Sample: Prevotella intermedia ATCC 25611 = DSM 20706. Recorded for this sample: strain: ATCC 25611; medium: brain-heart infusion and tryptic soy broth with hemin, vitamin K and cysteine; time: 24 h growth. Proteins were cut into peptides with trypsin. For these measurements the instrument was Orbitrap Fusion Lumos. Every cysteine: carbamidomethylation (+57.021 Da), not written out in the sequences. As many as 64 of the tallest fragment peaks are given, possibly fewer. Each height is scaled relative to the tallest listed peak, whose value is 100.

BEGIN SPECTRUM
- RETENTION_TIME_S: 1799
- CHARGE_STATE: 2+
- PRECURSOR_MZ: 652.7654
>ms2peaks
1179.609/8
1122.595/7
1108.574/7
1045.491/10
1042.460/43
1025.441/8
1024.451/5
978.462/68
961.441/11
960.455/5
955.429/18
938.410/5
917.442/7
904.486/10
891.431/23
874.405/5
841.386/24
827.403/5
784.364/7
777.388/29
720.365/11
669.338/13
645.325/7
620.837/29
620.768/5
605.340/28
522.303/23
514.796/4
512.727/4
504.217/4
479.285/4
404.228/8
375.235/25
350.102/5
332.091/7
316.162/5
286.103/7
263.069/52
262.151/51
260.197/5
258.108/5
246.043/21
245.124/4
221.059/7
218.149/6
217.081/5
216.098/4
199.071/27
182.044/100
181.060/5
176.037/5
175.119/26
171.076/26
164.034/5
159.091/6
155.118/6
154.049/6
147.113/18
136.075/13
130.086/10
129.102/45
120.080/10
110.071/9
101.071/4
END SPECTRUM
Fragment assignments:
175.12 y1 +R
262.15 y2 +S
375.24 y3 +L
522.30 y4 +F
669.34 y5 +M[Oxidation]
784.36 y6 +D
841.39 y7 +G
955.43 y8 +N
1042.46 y9 +S
263.07 b2 +DM[Oxidation]
350.10 b3 +S
245.12 y2-NH3
605.34 y5-CH4SO
720.37 y6-CH4SO
777.39 y7-CH4SO
891.43 y8-CH4SO
938.41 y8-NH3
978.46 y9-CH4SO
1024.45 y9-H2O
1025.44 y9-NH3
512.73 y9-H2O^2+
199.07 b2-CH4SO
286.10 b3-CH4SO
332.09 b3-H2O
620.77 precursor-CH4SO^2+
120.08 imm(F)
Rank 1: DM[Oxidation]SNGDM[Oxidation]FLSR
Estimated confidence: secure
Other contenders: nothing close
Modifications: oxidation on M2 and oxidation on M7
Chemical formula: C51H81N15O21S2
Intensity explained: 54%
Neutral mass: 1303.516 Da
Order not fixed by the main ion series: D1-M2